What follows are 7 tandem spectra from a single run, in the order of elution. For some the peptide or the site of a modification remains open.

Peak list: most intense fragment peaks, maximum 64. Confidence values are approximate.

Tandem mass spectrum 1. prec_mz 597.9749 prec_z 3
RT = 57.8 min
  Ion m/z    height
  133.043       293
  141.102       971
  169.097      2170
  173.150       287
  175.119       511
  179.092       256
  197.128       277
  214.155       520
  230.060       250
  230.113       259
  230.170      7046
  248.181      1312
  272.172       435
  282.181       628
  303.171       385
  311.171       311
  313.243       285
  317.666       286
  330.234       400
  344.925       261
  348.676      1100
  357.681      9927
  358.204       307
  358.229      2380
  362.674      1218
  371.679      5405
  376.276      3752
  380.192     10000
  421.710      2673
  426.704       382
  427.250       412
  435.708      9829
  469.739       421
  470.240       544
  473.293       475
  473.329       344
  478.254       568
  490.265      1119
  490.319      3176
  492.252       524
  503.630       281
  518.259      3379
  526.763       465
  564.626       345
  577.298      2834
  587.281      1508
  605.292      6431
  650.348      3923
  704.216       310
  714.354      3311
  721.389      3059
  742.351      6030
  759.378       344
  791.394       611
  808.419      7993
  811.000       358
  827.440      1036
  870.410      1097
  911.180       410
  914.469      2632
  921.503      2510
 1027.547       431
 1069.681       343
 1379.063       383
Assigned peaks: 376.276 = y1 +K(tmt), 490.319 = y2 +N, 650.348 = y3 +C(cam), 721.389 = y4 +A, 808.419 = y5 +S, 921.503 = y6 +I, 358.229 = b1 +(tmt)-Q, 518.259 = b2 +C(cam), 605.292 = b3 +S, 742.351 = b4 +H, 371.679 = b4(2+), 870.410 = b5 +Q, 435.708 = b5(2+), 492.252 = b6(2+) +I, 473.293 = y2-NH3, 791.394 = y5-NH3, 587.281 = b3-H2O, 362.674 = b4-H2O(2+), 426.704 = b5-H2O(2+), 526.763 = b7-H2O(2+), 330.234 = a1, 490.265 = a2, 577.298 = a3, 714.354 = a4, 133.043 = immonium C(cam), 230.170 = tag ion
Leading candidate: (tmt)-QC(cam)SHQISAC(cam)NK(tmt) selected as M+1
Confidence in the match: 0.99
Alternative assignments: nothing close
Formula: C67[13C]8H125N21[15N]2O23S2; Calculated monoisotopic mass: 1789.8969 Da; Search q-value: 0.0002; Taxon: Homo sapiens

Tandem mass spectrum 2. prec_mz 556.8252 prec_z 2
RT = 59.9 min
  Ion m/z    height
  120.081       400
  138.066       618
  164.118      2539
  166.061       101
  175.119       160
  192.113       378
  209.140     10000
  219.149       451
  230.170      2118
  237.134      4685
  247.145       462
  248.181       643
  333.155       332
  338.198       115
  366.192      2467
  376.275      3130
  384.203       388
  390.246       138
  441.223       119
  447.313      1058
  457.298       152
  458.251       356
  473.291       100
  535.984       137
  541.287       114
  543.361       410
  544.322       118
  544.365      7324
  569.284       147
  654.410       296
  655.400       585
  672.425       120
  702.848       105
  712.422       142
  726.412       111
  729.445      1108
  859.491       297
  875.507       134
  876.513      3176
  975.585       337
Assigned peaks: 376.275 = y1 +K(tmt), 447.313 = y2 +A, 544.365 = y3 +P, 672.425 = y4 +Q, 729.445 = y5 +G, 876.513 = y6 +F, 975.585 = y7 +V, 237.134 = b2 +HV, 384.203 = b3 +F, 441.223 = b4 +G, 569.284 = b5 +Q, 654.410 = y4-H2O, 655.400 = y4-NH3, 712.422 = y5-NH3, 859.491 = y6-NH3, 366.192 = b3-H2O, 209.140 = a2, 541.287 = a5, 219.149 = int VF-CO, 247.145 = int VF, 333.155 = int FGQ, 120.081 = immonium F, 230.170 = tag ion
Leading candidate: HVFGQPAK(tmt)
Confidence in the match: 0.99
Alternative assignments: nothing close
Formula: C49[13C]4H82N13[15N]O12; Calculated monoisotopic mass: 1111.6341 Da; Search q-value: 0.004; Taxon: Homo sapiens

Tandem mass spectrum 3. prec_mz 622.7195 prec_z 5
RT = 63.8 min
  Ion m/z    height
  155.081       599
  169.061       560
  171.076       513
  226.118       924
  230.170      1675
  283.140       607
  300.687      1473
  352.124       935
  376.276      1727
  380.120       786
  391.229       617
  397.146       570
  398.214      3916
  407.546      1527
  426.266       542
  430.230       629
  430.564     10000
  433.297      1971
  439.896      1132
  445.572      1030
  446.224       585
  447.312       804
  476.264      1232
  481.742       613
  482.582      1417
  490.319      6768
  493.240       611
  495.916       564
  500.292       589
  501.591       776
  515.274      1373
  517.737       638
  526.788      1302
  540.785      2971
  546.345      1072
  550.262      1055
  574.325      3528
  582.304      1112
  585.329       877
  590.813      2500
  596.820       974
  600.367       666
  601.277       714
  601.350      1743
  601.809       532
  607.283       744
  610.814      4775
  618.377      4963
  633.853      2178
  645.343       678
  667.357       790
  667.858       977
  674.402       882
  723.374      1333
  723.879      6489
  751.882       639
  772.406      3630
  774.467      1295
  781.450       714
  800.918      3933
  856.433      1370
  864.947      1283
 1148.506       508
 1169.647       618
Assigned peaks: 376.276 = y1 +K(tmt), 433.297 = y2 +G, 546.345 = y3 +P(ox), 674.402 = y5 +GA, 574.325 = y9(2+), 667.357 = y11(2+) +GE, 723.879 = y12(2+) +P(ox), 772.406 = y13(2+) +P, 515.274 = y13(3+), 800.918 = y14(2+) +G, 864.947 = y15(2+) +Q, 781.450 = b6, 391.229 = b6(2+), 476.264 = b8(2+) +P(ox)G, 540.785 = b9(2+) +E, 856.433 = y15-NH3(2+), 426.266 = b2-NH3, 283.140 = int GPQ, 398.214 = int RGAP(ox), 493.240 = int PQGPP(ox), 550.262 = int PQGPP(ox)G, 230.170 = tag ion, 667.858 = y11(2+) iso1
Leading candidate: (tmt)-RGPP(ox)GAP(ox)GEM(ox)GPQGPP(ox)GEP(ox)GFRGAP(ox)GK(tmt)
Confidence in the match: 0.30
Alternative assignments: (tmt)-RGPP(ox)GAP(ox)GEMGP(ox)QGPP(ox)GEP(ox)GFRGAP(ox)GK(tmt), probability 0.05
The doubt is over which residue is modified.

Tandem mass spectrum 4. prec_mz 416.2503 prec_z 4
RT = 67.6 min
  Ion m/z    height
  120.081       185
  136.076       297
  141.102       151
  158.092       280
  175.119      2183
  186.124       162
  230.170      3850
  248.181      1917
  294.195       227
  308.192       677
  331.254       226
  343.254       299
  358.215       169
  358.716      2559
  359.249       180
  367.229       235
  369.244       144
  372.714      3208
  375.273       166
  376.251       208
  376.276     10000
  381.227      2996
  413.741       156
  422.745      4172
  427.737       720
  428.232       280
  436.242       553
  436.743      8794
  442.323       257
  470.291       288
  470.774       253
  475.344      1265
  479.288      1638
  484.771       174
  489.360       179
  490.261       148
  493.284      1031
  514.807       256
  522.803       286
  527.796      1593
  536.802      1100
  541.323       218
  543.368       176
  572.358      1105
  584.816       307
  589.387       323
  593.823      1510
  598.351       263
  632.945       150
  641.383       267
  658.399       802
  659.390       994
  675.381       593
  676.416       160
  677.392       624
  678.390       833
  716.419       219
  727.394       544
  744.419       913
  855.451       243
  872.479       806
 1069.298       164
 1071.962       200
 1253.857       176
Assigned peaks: 376.276 = y1 +K(tmt), 475.344 = y2 +V, 589.387 = y3 +N, 676.416 = y4 +S, 308.192 = b3(2+) +(tmt)-RTQ, 744.419 = b4 +E, 372.714 = b4(2+), 872.479 = b5 +Q, 436.743 = b5(2+), 493.284 = b6(2+) +I, 536.802 = b7(2+) +S, 593.823 = b8(2+) +N, 359.249 = y1-NH3, 572.358 = y3-NH3, 659.390 = y4-NH3, 470.291 = b2-NH3, 598.351 = b3-NH3, 727.394 = b4-NH3, 855.451 = b5-NH3, 427.737 = b5-H2O(2+), 428.232 = b5-NH3(2+), 484.771 = b6-NH3(2+), 527.796 = b7-H2O(2+), 584.816 = b8-H2O(2+), 230.170 = tag ion
Leading candidate: (tmt)-RTQEQISNVK(tmt) selected as M+1
Confidence in the match: 0.99
Alternative assignments: nothing close
Formula: C65[13C]8H127N19[15N]2O22; Calculated monoisotopic mass: 1659.9674 Da; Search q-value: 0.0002; Taxon: Homo sapiens

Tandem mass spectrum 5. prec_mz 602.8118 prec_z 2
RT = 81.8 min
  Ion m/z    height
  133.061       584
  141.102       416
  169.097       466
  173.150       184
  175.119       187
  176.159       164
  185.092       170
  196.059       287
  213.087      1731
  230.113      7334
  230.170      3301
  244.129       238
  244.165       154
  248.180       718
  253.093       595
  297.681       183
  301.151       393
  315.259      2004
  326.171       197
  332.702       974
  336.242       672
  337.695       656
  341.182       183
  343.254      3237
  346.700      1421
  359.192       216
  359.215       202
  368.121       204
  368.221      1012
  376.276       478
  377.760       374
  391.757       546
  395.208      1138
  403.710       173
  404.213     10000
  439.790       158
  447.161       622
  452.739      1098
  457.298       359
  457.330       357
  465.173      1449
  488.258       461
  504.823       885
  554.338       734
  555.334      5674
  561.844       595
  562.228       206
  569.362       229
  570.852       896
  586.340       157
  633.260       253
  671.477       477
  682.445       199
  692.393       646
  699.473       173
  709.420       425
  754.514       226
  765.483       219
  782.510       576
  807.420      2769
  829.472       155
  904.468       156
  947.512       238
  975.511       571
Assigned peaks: 133.061 = y1 +N, 230.113 = y2 +P, 301.151 = y3 +A, 343.254 = b1 +(tmt)-I, 555.334 = b3 +PD, 692.393 = b4 +H, 346.700 = b4(2+), 807.420 = b5 +D, 404.213 = b5(2+), 904.468 = b6 +P, 452.739 = b6(2+), 975.511 = b7 +A, 488.258 = b7(2+), 213.087 = y2-NH3, 633.260 = y6-NH3, 337.695 = b4-H2O(2+), 395.208 = b5-H2O(2+), 315.259 = a1, 947.512 = a7, 141.102 = int PA-CO, 169.097 = int PA, 253.093 = int DH, 368.121 = int DHD, 465.173 = int PDHD, 562.228 = int PDHDP, 230.170 = tag ion
Leading candidate: (tmt)-IPDHDPAPN
Confidence in the match: 0.99
Alternative assignments: nothing close
Formula: C50[13C]4H82N13[15N]O17; Calculated monoisotopic mass: 1203.6087 Da; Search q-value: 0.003; Taxon: Homo sapiens; Termini: one end was not made by the enzyme

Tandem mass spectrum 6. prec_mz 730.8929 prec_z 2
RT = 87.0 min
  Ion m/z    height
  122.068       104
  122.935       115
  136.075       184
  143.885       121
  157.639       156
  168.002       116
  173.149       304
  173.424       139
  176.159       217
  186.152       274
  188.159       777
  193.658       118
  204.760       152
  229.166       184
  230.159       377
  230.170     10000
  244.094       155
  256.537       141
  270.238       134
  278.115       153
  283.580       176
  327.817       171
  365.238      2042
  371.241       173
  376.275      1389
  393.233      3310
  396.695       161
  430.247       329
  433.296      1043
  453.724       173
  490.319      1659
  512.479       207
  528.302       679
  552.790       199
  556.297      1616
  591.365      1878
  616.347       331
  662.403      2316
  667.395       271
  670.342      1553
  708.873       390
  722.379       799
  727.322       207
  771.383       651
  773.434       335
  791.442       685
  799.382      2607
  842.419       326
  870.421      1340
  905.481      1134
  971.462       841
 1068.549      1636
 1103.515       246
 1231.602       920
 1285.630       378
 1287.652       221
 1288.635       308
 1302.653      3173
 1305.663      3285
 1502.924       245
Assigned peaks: 376.275 = y1 +K(tmt), 433.296 = y2 +G, 490.319 = y3 +G, 591.365 = y4 +T, 662.403 = y5 +A, 791.442 = y6 +E, 905.481 = y7 +N, 1068.549 = y8 +Y, 393.233 = b1 +(tmt)-Y, 556.297 = b2 +Y, 670.342 = b3 +N, 799.382 = b4 +E, 870.421 = b5 +A, 971.462 = b6 +T, 773.434 = y6-H2O, 365.238 = a1, 528.302 = a2, 771.383 = a4, 842.419 = a5, 722.379 = prec-NH3(2+), 244.094 = int NE, 278.115 = int YN, 136.075 = immonium Y, 230.170 = tag ion
Leading candidate: (tmt)-YYNEATGGK(tmt)
Confidence in the match: 0.99
Alternative assignments: nothing close
Formula: C60[13C]8H103N13[15N]2O20; Calculated monoisotopic mass: 1459.7713 Da; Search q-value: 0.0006; Termini: one end was not made by the enzyme

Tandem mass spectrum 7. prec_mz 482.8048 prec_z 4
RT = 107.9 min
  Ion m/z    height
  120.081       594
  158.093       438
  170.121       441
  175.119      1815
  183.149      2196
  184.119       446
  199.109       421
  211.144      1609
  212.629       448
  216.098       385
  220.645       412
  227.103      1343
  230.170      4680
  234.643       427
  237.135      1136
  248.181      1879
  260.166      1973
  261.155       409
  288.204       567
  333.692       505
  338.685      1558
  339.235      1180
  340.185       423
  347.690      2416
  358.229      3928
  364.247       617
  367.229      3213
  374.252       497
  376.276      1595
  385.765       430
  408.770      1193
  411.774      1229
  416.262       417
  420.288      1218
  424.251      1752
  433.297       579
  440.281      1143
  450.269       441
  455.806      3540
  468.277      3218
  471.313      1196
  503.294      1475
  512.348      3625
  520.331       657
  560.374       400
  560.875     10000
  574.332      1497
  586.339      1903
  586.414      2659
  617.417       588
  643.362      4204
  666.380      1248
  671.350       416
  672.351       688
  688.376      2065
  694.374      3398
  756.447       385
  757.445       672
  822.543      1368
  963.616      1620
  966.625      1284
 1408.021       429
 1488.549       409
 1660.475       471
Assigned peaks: 376.276 = y1 +K(tmt), 586.414 = y3 +PL, 420.288 = y5(2+) +PR, 455.806 = y6(2+) +A, 512.348 = y7(2+) +L, 560.875 = y8(2+) +P, 374.252 = y8(3+), 617.417 = y9(2+) +L, 367.229 = b1 +(tmt)-H, 184.119 = b1(2+), 468.277 = b2 +T, 234.643 = b2(2+), 694.374 = b4 +PE, 347.690 = b4(2+), 822.543 = y5-NH3, 411.774 = y5-NH3(2+), 450.269 = b2-H2O, 338.685 = b4-H2O(2+), 339.235 = a1, 440.281 = a2, 666.380 = a4, 183.149 = int LP-CO, 199.109 = int TP, 211.144 = int LP, 227.103 = int PE, 340.185 = int PEL, 230.170 = tag ion
Leading candidate: (tmt)-HTPELPLAPRPLK(tmt) selected as M+1
Confidence in the match: 0.99
Alternative assignments: nothing close
Formula: C84[13C]8H153N21[15N]2O21; Calculated monoisotopic mass: 1926.1820 Da; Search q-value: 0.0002; Taxon: Homo sapiens

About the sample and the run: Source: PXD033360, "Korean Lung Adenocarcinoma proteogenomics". In terms of species, the sample is from Homo sapiens. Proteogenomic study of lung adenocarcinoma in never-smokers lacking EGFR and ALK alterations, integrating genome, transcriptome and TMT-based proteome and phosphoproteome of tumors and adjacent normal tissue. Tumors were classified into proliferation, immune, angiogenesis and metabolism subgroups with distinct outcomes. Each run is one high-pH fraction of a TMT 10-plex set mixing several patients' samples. Sample details: material: lung tissue; clinical group: never-smoker lung adenocarcinoma without EGFR or ALK alteration; extract: tryptic peptides, high-pH reversed-phase fraction, global proteome; fraction: 12. Enzyme: trypsin. Instrument = Q Exactive; fragmentation = HCD.